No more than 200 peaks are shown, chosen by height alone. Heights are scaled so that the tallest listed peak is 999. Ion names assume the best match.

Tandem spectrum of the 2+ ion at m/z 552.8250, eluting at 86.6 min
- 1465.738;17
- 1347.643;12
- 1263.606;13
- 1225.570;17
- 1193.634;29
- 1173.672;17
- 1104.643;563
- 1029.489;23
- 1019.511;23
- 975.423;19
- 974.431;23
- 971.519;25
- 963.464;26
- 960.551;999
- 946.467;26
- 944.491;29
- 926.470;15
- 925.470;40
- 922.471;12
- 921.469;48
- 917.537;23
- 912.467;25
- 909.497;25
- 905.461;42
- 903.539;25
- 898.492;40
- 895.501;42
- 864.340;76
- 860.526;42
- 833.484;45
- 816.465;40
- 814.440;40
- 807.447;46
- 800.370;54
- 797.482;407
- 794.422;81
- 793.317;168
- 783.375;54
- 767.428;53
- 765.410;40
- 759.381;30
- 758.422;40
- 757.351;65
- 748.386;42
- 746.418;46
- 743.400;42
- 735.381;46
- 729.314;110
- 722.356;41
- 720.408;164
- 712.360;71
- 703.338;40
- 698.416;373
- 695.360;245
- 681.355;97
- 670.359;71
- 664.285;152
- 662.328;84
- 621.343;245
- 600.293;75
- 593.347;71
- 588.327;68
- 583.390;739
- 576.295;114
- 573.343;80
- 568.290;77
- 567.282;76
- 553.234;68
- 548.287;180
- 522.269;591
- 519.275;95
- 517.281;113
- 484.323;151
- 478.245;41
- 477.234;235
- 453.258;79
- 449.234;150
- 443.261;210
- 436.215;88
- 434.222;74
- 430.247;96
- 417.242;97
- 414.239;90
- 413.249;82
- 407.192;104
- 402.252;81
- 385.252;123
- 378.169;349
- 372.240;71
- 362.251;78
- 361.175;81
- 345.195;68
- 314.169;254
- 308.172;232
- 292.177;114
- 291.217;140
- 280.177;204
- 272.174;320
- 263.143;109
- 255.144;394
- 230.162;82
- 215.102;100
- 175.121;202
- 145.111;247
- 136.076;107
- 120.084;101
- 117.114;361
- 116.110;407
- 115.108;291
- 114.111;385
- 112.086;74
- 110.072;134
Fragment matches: y1 +R (175.121), y2 +P (272.174), y3 +I (385.252), y4 +V (484.323), y5 +V (583.390), y6 +D (698.416), y7 +V (797.482), b1 +[iTRAQ4plex]-Y (308.172), b3 +VD (522.269), b4 +V (621.343), b5 +V (720.408), b6 +I (833.484), y2-NH3 (255.144), a1 (280.177), internal-VDV (314.169), imm R-NH3 (112.086), imm Y (136.076), cleaved tag (145.111), tag reporter (114.111), tag reporter (115.108), tag reporter (116.110), tag reporter (117.114)
Putative peptide: [iTRAQ4plex]-YVDVVIPR, probability 99%
Mass error: -9.6 ppm
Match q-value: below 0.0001
Protein's organism: Acidithiobacillus ferrooxidans
Observed mass: 1103.635 Da
Stretches of unproven order: none

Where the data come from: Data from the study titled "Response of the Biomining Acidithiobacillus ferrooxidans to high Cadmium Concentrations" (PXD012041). Species: Acidithiobacillus ferrooxidans ATCC 53993. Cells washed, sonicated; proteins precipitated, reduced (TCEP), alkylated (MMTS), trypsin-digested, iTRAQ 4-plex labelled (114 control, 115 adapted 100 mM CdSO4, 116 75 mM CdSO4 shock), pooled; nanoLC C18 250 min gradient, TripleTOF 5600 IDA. The sample: strain: ATCC 53993; material: cells; itraq mix: control (114), adapted to 100 mM CdSO4 (115), 60 min shock in 75 mM CdSO4 (116). Protease used: trypsin. What were the spectra measured on? TripleTOF 5600.